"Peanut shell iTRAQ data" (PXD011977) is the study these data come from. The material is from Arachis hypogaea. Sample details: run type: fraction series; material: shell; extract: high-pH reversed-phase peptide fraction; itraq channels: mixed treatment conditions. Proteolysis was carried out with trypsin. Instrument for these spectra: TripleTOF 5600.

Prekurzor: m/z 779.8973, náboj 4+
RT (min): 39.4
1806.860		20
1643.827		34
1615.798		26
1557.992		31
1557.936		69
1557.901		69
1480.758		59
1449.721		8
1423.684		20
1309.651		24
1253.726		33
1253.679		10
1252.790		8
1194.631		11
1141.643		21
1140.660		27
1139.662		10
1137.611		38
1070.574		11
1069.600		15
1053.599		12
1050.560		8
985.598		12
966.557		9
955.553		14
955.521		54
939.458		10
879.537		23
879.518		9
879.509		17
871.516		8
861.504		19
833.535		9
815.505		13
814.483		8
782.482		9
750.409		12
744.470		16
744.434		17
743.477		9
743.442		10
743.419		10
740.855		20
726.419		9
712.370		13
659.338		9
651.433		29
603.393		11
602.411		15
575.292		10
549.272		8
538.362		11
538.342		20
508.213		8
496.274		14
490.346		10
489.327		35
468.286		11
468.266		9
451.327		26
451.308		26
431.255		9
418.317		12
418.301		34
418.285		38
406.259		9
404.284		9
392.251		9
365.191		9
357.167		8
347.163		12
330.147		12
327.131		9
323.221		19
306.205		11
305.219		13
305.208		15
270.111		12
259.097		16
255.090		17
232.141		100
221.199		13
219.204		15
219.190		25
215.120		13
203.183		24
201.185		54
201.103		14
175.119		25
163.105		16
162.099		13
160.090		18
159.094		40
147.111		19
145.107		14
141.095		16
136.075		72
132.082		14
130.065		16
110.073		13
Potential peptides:
#1 (itraq8)-RAETVFEGDGGGYYAWSSPMLSK(itraq8)	99%
Modifications: an iTRAQ 8-plex tag on the N-terminus and an iTRAQ 8-plex tag on K23; Calculated mass: 3115.5534 Da; Error: +2.1 ppm; Matched intensity: 26%; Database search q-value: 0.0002; Source protein: Cupin type-1 domain-containing protein (Ahy_A03g010686, A0A445DN63); Location: 68-90; Species: Arachis hypogaea; Order not shown by the fragments: R1-V5, F6-E7, S22-K23
Peak identities: 136.075 -> immonium Y | 1480.758 -> b12 | 159.094 -> immonium W | 1137.611 -> b7 | 1643.827 -> b13 | 651.433 -> y3 | 1615.798 -> a13 | 1309.651 -> b9 | 1806.860 -> b14 | 1423.684 -> b11 | 538.342 -> y2 | 861.504 -> b5 | 744.434 -> b4-H2O | 496.274 -> b6-NH3(2+) | 712.370 -> b11(2+) | 1053.599 -> y7 | 1194.631 -> b8 | 939.458 -> b15(2+) | 431.255 -> b5(2+) | 966.557 -> y6 | 782.482 -> y4 | 879.518 -> y5